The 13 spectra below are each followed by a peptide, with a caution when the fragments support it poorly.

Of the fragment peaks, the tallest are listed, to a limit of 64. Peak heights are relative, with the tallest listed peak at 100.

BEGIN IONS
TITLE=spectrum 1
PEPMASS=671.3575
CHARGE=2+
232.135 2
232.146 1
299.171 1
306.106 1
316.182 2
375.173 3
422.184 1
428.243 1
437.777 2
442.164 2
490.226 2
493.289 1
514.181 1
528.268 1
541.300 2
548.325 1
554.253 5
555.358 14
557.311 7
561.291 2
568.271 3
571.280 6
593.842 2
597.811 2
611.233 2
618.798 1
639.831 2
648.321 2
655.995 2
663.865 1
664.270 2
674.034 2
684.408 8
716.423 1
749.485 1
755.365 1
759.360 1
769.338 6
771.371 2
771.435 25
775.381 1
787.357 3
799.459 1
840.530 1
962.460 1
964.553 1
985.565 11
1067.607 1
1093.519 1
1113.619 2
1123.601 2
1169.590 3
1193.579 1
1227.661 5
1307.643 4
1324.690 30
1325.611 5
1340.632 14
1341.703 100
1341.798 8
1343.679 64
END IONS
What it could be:
1. NNQK(+86.04)SEPLIGR (90%)
Elemental formula: C56H96N18O20
Theoretical neutral mass: 1340.7048 Da
Protein match: Fibronectin (Fn1, P11276)
Fragment annotation: {"1341.70": "p", "771.44": "y7", "555.36": "y5", "985.57": "y8", "684.41": "y6", "557.31": "y9(2+)", "769.34": "b6-H2O", "571.28": "b4", "554.25": "b4-NH3", "1227.66": "y10", "787.36": "b6", "1113.62": "y9", "528.27": "internal K(+86.04)SEP", "493.29": "y8(2+)", "759.36": "a6"}

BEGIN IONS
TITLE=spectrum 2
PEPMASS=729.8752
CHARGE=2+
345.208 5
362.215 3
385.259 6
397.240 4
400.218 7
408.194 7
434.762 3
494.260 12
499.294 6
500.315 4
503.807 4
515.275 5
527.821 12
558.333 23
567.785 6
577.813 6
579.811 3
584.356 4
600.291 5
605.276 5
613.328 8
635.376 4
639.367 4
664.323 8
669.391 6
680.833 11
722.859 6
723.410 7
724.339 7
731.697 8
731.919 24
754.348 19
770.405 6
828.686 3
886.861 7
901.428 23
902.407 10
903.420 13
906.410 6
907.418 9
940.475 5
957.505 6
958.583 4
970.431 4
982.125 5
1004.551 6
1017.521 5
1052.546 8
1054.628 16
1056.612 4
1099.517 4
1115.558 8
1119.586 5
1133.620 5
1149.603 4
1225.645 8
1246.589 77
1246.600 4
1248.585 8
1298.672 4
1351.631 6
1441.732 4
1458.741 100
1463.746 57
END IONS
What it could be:
1. VLMK(+86.04)FMEM(+15.99)LSK (85%)
2. VLMK(+86.04)FM(+15.99)EMLSK (5%)
The fragments leave the site open.
Elemental formula: C65H111N13O18S3
Theoretical neutral mass: 1457.7332 Da
Protein match: AP-1 complex subunit beta-1 (Ap1b1, O35643)
Fragment annotation for the leading candidate: {"1458.74": "p", "1246.59": "y9", "901.43": "y7", "558.33": "b4", "754.35": "y6", "494.26": "y4", "1115.56": "y8"}

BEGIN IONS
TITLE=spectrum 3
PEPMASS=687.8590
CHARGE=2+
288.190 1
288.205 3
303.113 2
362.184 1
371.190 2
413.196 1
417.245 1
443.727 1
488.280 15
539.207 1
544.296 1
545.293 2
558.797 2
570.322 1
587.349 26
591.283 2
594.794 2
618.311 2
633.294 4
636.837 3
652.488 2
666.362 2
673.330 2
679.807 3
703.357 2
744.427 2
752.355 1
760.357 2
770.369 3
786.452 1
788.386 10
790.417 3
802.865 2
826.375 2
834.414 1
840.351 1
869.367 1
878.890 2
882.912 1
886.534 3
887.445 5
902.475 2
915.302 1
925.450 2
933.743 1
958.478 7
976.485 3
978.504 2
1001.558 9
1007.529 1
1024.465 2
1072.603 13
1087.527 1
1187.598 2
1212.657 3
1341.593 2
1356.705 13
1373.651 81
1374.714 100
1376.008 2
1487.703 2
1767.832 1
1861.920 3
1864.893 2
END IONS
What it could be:
1. GSSAADK(+72.02)VVAEIR (85%)
Elemental formula: C57H99N17O22
Theoretical neutral mass: 1373.7151 Da
Protein match: Peroxisomal multifunctional enzyme type 2 (Hsd17b4, P51660)
Fragment annotation: {"1374.71": "p", "587.35": "y5", "488.28": "y4", "1072.60": "y9", "788.39": "b8", "1001.56": "y8", "958.48": "b10", "887.45": "b9", "288.21": "y2", "770.37": "b8-H2O", "886.53": "y7", "1212.66": "y11-H2O", "570.32": "y5-NH3", "1087.53": "b11", "417.25": "y3"}

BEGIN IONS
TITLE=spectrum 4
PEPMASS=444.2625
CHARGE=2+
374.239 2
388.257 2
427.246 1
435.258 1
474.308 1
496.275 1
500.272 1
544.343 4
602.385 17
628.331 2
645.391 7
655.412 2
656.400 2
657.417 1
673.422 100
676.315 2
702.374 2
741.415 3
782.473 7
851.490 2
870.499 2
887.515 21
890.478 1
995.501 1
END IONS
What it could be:
1. DVAK(+86.04)QLK (90%)
Elemental formula: C39H70N10O13
Theoretical neutral mass: 886.5124 Da
Fragment annotation: {"673.42": "y5", "887.52": "p", "602.39": "y4", "741.42": "b6", "388.26": "y3", "628.33": "b5", "656.40": "y5-NH3", "500.27": "b4", "435.26": "p-H2O(2+)"}

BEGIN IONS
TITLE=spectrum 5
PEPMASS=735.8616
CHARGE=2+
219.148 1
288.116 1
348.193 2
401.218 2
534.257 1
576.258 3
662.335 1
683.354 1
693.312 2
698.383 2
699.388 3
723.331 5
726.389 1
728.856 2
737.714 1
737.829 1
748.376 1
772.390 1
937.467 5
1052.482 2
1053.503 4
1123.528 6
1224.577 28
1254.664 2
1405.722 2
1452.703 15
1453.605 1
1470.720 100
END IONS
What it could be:
1. FVTADK(+86.04)FDENAK (90%)
Elemental formula: C66H99N15O23
Theoretical neutral mass: 1469.7038 Da
Protein match: Phosphoglycerate kinase 1 (Pgk1, P09411)
Fragment annotation: {"1470.72": "p", "1224.58": "y10", "1123.53": "y9", "723.33": "y6", "937.47": "y7", "576.26": "y5", "348.19": "b3", "1052.48": "y8", "401.22": "b4-H2O", "662.34": "y11(2+)", "219.15": "a2", "534.26": "b5"}

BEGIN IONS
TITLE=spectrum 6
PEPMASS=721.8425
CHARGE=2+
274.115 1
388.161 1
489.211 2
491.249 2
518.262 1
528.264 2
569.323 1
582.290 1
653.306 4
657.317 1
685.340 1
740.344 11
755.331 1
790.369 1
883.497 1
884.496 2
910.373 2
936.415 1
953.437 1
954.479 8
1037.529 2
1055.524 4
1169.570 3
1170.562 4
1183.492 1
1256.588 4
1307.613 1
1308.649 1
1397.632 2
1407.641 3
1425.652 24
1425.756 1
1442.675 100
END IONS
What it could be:
1. WSNTK(+86.04)SYDDLK (90%)
Elemental formula: C64H95N15O23
Theoretical neutral mass: 1441.6725 Da
Protein match: Villin-1 (Vil1, Q62468)
Fragment annotation: {"1442.68": "p", "740.34": "y6", "954.48": "y7", "1256.59": "y10", "653.31": "y5", "1055.52": "y8", "1169.57": "y9", "528.26": "y8(2+)", "489.21": "b4", "1037.53": "y8-H2O", "936.42": "b7-NH3", "1183.49": "b9", "685.34": "b5-H2O", "388.16": "b3", "790.37": "b6", "274.12": "b2", "953.44": "b7"}

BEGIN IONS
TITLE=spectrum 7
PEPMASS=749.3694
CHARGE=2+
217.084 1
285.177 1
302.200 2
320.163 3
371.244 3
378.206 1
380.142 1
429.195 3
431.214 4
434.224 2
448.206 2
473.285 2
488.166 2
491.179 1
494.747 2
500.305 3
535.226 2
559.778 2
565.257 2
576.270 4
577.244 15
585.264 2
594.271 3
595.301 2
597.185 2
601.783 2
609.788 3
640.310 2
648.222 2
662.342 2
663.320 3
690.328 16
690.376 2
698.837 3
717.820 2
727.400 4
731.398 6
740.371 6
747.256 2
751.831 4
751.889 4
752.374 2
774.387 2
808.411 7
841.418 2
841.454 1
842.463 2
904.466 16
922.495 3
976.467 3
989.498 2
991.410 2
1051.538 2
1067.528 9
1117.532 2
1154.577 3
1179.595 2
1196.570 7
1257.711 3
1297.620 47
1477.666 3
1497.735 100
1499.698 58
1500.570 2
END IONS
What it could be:
1. TVTEYK(+86.04)IEEDGK (90%)
Elemental formula: C65H104N14O26
Theoretical neutral mass: 1496.7246 Da
Protein match: Eukaryotic translation initiation factor 3 subunit G (Eif3g, Q9Z1D1)
Fragment annotation: {"1497.74": "p", "1297.62": "y10", "904.47": "y7", "690.33": "y6", "577.24": "y5", "1067.53": "y8", "1196.57": "y9", "808.41": "b6", "740.37": "p-H2O(2+)", "431.21": "b4", "576.27": "b5-H2O", "698.84": "y11(2+)", "594.27": "b5", "448.21": "y4", "640.31": "y10-H2O(2+)", "1179.60": "b9"}

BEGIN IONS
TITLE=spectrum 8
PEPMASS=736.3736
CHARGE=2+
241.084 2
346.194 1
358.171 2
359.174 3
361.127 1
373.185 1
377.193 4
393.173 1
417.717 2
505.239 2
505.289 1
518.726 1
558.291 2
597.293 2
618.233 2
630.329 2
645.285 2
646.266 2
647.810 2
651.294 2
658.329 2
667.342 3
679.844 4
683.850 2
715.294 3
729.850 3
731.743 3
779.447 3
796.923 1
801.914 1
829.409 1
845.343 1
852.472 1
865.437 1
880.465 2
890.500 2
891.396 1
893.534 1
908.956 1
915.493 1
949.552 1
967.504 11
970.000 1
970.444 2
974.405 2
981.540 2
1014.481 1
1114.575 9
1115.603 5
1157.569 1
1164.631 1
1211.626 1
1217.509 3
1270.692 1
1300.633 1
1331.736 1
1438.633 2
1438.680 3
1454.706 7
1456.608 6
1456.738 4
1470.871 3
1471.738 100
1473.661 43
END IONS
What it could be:
1. NSGVFSKYQLDK(+86.04) (40%)
Fragment annotation: {"1471.74": "p", "967.50": "y7", "1114.58": "y8", "505.24": "b5", "880.47": "y6", "358.17": "b4"}

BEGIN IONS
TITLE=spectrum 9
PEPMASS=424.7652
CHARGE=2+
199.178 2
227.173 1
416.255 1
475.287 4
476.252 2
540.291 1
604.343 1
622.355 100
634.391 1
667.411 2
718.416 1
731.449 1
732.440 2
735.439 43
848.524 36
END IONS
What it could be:
1. LIFGGK(+86.04)K (35%)
Fragment annotation: {"622.36": "y5", "735.44": "y6", "848.52": "p", "475.29": "y4", "476.25": "internal FGGK(+86.04)", "199.18": "a2", "227.17": "b2", "718.42": "y6-NH3", "416.26": "p-NH3(2+)"}

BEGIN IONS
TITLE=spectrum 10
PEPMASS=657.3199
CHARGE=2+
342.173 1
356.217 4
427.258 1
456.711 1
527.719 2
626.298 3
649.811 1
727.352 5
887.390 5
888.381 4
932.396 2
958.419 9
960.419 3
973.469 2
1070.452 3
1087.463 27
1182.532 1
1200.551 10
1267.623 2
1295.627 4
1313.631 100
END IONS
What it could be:
1. LLEAC(+57.02)TFHK(+58.01)H (75%)
Fragment annotation: {"1313.63": "p", "1087.46": "y8", "1200.55": "y9", "958.42": "y7", "727.35": "y5", "887.39": "y6", "356.22": "b3", "626.30": "y4", "1070.45": "y8-NH3", "1182.53": "y9-H2O", "427.26": "b4", "342.17": "y2"}

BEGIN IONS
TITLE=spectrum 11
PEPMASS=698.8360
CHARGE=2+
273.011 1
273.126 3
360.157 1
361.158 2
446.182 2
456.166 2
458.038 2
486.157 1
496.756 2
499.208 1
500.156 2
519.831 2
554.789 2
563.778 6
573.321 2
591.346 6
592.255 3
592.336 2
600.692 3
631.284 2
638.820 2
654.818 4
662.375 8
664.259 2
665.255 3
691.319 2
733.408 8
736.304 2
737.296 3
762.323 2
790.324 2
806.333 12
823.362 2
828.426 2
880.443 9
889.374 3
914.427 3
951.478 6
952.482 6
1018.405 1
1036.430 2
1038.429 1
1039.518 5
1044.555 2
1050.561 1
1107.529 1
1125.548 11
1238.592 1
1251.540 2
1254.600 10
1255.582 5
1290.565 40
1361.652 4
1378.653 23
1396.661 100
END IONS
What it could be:
1. AAESSAM(+15.99)AATEK(+86.04)K (90%)
Elemental formula: C56H97N15O24S
Theoretical neutral mass: 1395.6552 Da
Protein match: NADH dehydrogenase [ubiquinone] 1 alpha subcomplex subunit 7 (Ndufa7, Q9Z1P6)
Fragment annotation: {"1396.66": "p", "806.33": "b9", "1125.55": "y10", "1254.60": "y11", "880.44": "y7", "662.38": "y5", "733.41": "y6", "591.35": "y4", "952.48": "y8 iso1", "951.48": "y8", "889.37": "b10-H2O", "664.26": "b7", "573.32": "y4-H2O", "446.18": "b5", "1036.43": "b11", "499.21": "b6-H2O", "1107.53": "y10-H2O", "1018.41": "b11-H2O"}

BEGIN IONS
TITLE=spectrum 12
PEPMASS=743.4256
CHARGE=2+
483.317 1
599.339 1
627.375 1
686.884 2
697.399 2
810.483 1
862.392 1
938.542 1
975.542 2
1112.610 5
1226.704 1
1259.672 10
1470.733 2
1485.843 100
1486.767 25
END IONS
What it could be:
1. LIFHK(+58.01)IQSSLGGK (40%)
Fragment annotation: {"1485.84": "p", "1259.67": "y11", "1112.61": "b9", "697.40": "b5", "975.54": "y9", "686.88": "y12(2+)", "810.48": "b6", "938.54": "b7"}

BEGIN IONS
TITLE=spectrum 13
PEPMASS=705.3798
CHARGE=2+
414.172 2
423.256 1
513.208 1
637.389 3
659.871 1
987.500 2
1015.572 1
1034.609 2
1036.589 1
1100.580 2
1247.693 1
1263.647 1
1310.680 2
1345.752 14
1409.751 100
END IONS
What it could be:
1. VM(+15.99)EHFIK(+86.04)LYK (40%)
Fragment annotation: {"1409.75": "p", "637.39": "y4", "1310.68": "y9", "987.50": "b7", "1034.61": "y7", "1100.58": "b8", "513.21": "b4", "1263.65": "b9", "423.26": "y3"}

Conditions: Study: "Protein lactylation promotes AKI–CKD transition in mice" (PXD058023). Sample from Mus musculus. Cleaved with trypsin. Mass spectrometer: timsTOF Pro. Multiply charged fragments may be listed at their singly charged m/z, since the data were charge-deconvoluted.